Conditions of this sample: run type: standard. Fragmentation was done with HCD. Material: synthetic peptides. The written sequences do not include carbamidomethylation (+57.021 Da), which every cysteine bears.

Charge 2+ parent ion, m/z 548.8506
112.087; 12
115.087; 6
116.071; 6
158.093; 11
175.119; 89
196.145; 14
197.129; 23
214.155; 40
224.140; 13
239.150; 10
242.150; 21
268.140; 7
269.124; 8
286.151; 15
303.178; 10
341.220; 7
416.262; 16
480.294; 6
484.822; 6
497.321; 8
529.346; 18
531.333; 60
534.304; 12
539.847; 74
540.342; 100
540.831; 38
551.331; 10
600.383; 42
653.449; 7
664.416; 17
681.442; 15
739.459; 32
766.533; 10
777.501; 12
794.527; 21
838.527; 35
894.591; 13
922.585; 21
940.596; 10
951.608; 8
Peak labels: 175.119 y1 +R, 303.178 y2 +Q, 416.262 y3 +L, 529.346 y4 +L, 600.383 y5 +A, 484.822 y8++ +LVR, 242.150 b2 +QL, 341.220 b3 +V, 497.321 b4 +R, 681.442 b6 +AL, 794.527 b7 +L, 922.585 b8 +Q, 158.093 y1-NH3, 286.151 y2-NH3, 739.459 y6-NH3, 838.527 y7-NH3, 951.608 y8-NH3, 224.140 b2-H2O, 480.294 b4-NH3, 551.331 b5-NH3, 664.416 b6-NH3, 777.501 b7-NH3, 214.155 a2, 653.449 a6, 766.533 a7, 894.591 a8, 539.847 precursor-H2O++, 540.342 precursor-NH3++, 112.087 immonium R-NH3
Sequence: QLVRALLQR
Confidence: firm
PTMs: none | Precursor error: -0.9 ppm | Share of listed intensity explained: 78% | Precursor neutral mass: 1095.687 Da | Order taken from the database: none